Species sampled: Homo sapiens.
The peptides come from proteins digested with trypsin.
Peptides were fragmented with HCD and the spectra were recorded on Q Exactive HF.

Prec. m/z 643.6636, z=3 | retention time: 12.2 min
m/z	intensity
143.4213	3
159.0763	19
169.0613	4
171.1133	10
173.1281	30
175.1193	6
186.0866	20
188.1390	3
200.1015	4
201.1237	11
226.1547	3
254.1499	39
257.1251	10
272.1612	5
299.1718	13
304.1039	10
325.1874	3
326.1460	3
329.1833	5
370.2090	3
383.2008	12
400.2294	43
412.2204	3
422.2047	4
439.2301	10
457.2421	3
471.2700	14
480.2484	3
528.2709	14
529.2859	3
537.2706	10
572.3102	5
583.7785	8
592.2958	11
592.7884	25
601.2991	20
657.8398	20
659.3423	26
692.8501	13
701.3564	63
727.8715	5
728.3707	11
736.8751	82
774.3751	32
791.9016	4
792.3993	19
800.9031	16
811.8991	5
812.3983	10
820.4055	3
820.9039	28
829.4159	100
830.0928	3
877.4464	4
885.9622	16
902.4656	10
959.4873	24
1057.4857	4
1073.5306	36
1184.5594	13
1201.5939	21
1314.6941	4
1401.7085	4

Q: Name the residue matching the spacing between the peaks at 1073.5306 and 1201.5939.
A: The difference is 128.0633, which corresponds to glutamine (Q), residue mass 128.0586.

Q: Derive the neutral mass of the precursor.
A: 1927.969 Da, which is the difference m/z − 1.00728 multiplied by 3.

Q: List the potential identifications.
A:
- ASLGQASIQNGKDSTAPQR	very high

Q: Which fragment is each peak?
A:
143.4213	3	?
159.0763	19	b2
169.0613	4	?
171.1133	10	internal LG
173.1281	30	internal SL-CO
175.1193	6	y1
186.0866	20	internal GQ
188.1390	3	?
200.1015	4	internal QA
201.1237	11	internal SL
226.1547	3	?
254.1499	39	b3-H2O
257.1251	10	internal GQA
272.1612	5	b3
299.1718	13	internal LGQ
304.1039	10	?
325.1874	3	?
326.1460	3	?
329.1833	5	b4
370.2090	3	internal LGQA
383.2008	12	y3-NH3
400.2294	43	y3
412.2204	3	?
422.2047	4	?
439.2301	10	b5-H2O
457.2421	3	b5
471.2700	14	y4
480.2484	3	y9++
528.2709	14	b6
529.2859	3	?
537.2706	10	y10++
572.3102	5	y5
583.7785	8	?
592.2958	11	y11-H2O++
592.7884	25	y11-NH3++
601.2991	20	y11++
657.8398	20	y12++
659.3423	26	y6
692.8501	13	y13-NH3++
701.3564	63	y13++
727.8715	5	y14-H2O++
728.3707	11	y14-NH3++
736.8751	82	y14++
774.3751	32	y7
791.9016	4	y15-H2O++
792.3993	19	y15-NH3++
800.9031	16	y15++
811.8991	5	?
812.3983	10	?
820.4055	3	y16-H2O++
820.9039	28	y16-NH3++
829.4159	100	y16++
830.0928	3	?
877.4464	4	y17-NH3++
885.9622	16	y17++
902.4656	10	y8
959.4873	24	y9
1057.4857	4	?
1073.5306	36	y10
1184.5594	13	y11-NH3
1201.5939	21	y11
1314.6941	4	y12
1401.7085	4	y13